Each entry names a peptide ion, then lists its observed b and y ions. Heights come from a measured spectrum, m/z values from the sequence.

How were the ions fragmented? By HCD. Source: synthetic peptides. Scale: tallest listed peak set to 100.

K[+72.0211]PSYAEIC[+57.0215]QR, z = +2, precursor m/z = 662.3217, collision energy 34
<175.119, 82> y1
<298.176, 100> b2
<303.178, 17> y2
<385.208, 80> b3
<548.271, 12> b4
<748.351, 13> b6

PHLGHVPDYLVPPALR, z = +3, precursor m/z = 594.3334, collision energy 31
<118.063, 3> b2++
<175.119, 52> y1
<203.116, 12> b4++
<228.650, 3> y4++
<235.119, 16> b2
<277.176, 29> y5++
<288.203, 3> y2
<348.203, 7> b3
<405.224, 2> b4
<427.219, 19> b8++
<456.293, 16> y4
<508.751, 17> b9++
<542.283, 20> b5
<553.346, 100> y5
<565.293, 30> b10++
<614.827, 10> b11++
<620.358, 3> y11++
<641.352, 12> b6
<652.414, 12> y6
<711.880, 2> b13++
<747.399, 1> b14++
<765.498, 8> y7
<842.470, 7> y15++
<928.561, 5> y8
<1016.495, 13> b9
<1043.588, 1> y9
<1129.579, 5> b10
<1140.641, 8> y10
<1228.647, 1> b11
<1239.710, 3> y11

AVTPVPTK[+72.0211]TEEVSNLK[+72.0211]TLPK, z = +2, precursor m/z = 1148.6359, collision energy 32
<147.113, 8> y1
<171.113, 27> b2
<244.166, 51> y2
<272.160, 30> b3
<357.250, 6> y3
<369.213, 12> b4
<458.297, 7> y4
<468.282, 21> b5
<658.413, 10> y5
<771.497, 2> y6
<815.949, 3> y13++
<866.498, 8> b8
<885.540, 6> y7
<914.999, 100> y15++
<964.533, 2> y16++
<967.546, 1> b9
<972.572, 13> y8
<1013.059, 26> y17++
<1063.583, 16> y18++
<1071.641, 5> y9
<1225.631, 1> b11
<1329.726, 10> y11
<1430.774, 11> y12
<1638.859, 1> b15
<1828.990, 40> y15
<1838.975, 2> b16

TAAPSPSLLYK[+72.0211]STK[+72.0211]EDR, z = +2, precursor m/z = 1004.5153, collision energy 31
<173.092, 63> b2
<175.119, 60> y1
<244.129, 31> b3
<290.146, 4> y2
<341.182, 18> b4
<419.188, 9> y3
<428.214, 6> b5
<525.267, 1> b6
<612.299, 1> b7
<619.305, 8> y4
<642.328, 14> y9++
<720.352, 24> y5
<725.383, 26> b8
<790.912, 85> y12++
<807.384, 54> y6
<834.428, 1> y13++
<838.467, 6> b9
<882.954, 100> y14++
<917.459, 18> b16++
<918.473, 23> y15++
<1007.500, 69> y7
<1170.564, 34> y8
<1283.648, 50> y9
<1288.678, 4> b12
<1396.732, 27> y10
<1483.764, 21> y11
<1580.817, 52> y12
<1667.849, 24> y13
<1764.901, 15> y14
<1835.938, 9> y15

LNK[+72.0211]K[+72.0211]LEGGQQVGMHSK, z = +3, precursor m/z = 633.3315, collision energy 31
<147.113, 45> y1
<228.134, 32> b2
<234.145, 36> y2
<280.136, 1> y5++
<329.671, 4> y6++
<371.204, 35> y3
<428.250, 50> b3
<435.750, 1> b6++
<464.261, 8> b7++
<486.240, 24> y9++
<492.772, 4> b8++
<502.244, 4> y4
<514.751, 23> y10++
<556.801, 2> b9++
<559.266, 100> y5
<579.272, 11> y11++
<620.830, 13> b10++
<628.366, 40> b4
<635.814, 17> y12++
<658.334, 67> y6
<670.364, 8> b11++
<735.872, 6> y13++
<741.451, 21> b5
<786.393, 33> y7
<835.930, 14> y14++
<870.493, 7> b6
<876.441, 1> b15++
<892.952, 8> y15++
<914.451, 7> y8
<927.515, 3> b7
<971.473, 8> y9
<1028.494, 19> y10
<1112.595, 5> b9
<1157.537, 22> y11
<1270.621, 8> y12

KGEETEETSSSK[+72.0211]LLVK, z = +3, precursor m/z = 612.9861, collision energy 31
<147.113, 100> y1
<246.181, 33> y2
<336.736, 2> y5++
<337.653, 10> b6++
<359.265, 13> y3
<380.252, 11> y6++
<423.768, 4> y7++
<452.698, 6> b8++
<472.349, 17> y4
<545.257, 20> b5
<672.465, 24> y5
<674.299, 40> b6
<739.846, 3> b13++
<759.497, 49> y6
<803.342, 32> b7
<846.529, 65> y7
<904.389, 17> b8
<933.562, 55> y8
<991.421, 4> b9
<1034.609, 12> y9
<1165.485, 9> b11
<1292.694, 2> y11
<1365.602, 2> b12

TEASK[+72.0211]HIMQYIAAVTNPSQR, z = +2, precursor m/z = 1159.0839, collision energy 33
<175.119, 14> y1
<231.098, 10> b2
<302.135, 10> b3
<303.178, 6> y2
<487.262, 41> y4
<589.283, 7> b5
<601.305, 13> y5
<702.353, 28> y6
<726.342, 68> b6
<801.421, 22> y7
<839.426, 53> b7
<864.946, 11> y15++
<872.458, 27> y8
<943.496, 55> y9
<965.004, 3> y16++
<970.466, 19> b8
<1044.039, 3> y18++
<1056.580, 40> y10
<1098.525, 15> b9
<1108.560, 3> y19++
<1219.643, 47> y11
<1261.588, 19> b10
<1347.702, 50> y12
<1374.672, 10> b11
<1445.709, 10> b12
<1478.742, 100> y13
<1516.746, 7> b13
<1591.826, 49> y14
<1615.815, 4> b14
<1728.885, 15> y15

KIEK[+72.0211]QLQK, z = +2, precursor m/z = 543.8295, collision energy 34
<147.113, 67> y1
<242.186, 13> b2
<275.171, 21> y2
<350.205, 11> b5++
<371.229, 14> b3
<388.255, 22> y3
<423.240, 14> y6++
<516.314, 15> y4
<571.345, 14> b4
<699.404, 34> b5
<716.430, 28> y5
<812.488, 40> b6
<845.473, 96> y6
<940.546, 17> b7
<958.557, 100> y7

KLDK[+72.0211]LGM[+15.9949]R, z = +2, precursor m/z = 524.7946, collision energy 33
<175.119, 31> y1
<242.186, 21> b2
<322.154, 3> y2
<346.692, 2> y5++
<357.213, 26> b3
<379.176, 31> y3
<404.205, 1> y6++
<460.747, 4> y7++
<492.260, 32> y4
<557.329, 9> b4
<670.413, 10> b5
<692.376, 38> y5
<727.435, 5> b6
<807.403, 100> y6
<874.470, 2> b7
<920.487, 70> y7